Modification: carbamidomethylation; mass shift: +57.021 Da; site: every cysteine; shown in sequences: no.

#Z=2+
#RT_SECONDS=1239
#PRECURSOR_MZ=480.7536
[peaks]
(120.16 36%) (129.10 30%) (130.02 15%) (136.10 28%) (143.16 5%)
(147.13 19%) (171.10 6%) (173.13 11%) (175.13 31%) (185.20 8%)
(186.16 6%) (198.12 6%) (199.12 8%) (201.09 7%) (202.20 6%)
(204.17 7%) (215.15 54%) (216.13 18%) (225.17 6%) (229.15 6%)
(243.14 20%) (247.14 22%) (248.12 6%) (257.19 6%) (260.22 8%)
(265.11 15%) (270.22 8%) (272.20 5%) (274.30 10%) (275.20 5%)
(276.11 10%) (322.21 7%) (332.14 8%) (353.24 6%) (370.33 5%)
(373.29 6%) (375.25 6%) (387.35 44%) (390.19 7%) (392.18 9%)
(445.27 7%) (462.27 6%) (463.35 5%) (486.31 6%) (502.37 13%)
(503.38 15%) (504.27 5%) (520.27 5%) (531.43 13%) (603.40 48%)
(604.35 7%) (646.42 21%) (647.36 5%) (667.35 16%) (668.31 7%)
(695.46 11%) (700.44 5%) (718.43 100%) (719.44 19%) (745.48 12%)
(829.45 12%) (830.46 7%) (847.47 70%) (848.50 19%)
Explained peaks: y1 = 175.13, a2 = 215.15, b2-H2O = 225.17, b2 = 243.14, y2-NH3 = 257.19, y2 = 274.30, y3-NH3 = 370.33, y3 = 387.35, y4 = 502.37, y5 = 603.40, y5 isotope = 604.35, y6-H2O = 700.44, y6 = 718.43, y6 isotope = 719.44, y7-H2O = 829.45, y7 = 847.47, y7 isotope = 848.50
ID: IEDTDLVR
Probability: 99%
Mods: none
Elemental formula: C40H69N11O16
Monoisotopic mass: 959.4924 Da
Mass error: +0.3 ppm
Explained intensity: 49%
Cleavages seen: 7 of 7
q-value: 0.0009
Protein match: Glutamate--tRNA ligase (gltX, P57173)
Residues: 41-48
Precursor neutral mass: 959.493 Da

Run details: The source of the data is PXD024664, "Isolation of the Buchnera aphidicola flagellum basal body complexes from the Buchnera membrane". The sample analysed here came from Buchnera aphidicola str. APS (Acyrthosiphon pisum). Recorded for this sample: strain: APS (symbiont of Acyrthosiphon pisum); material: Buchnera cells isolated from pea aphids; host: Acyrthosiphon pisum line LSR1, 4th instar. The proteins had been digested by trypsin. Acquisition instrument: Orbitrap Fusion. Low-resolution MS/MS; allow 0.5 m/z on fragment masses.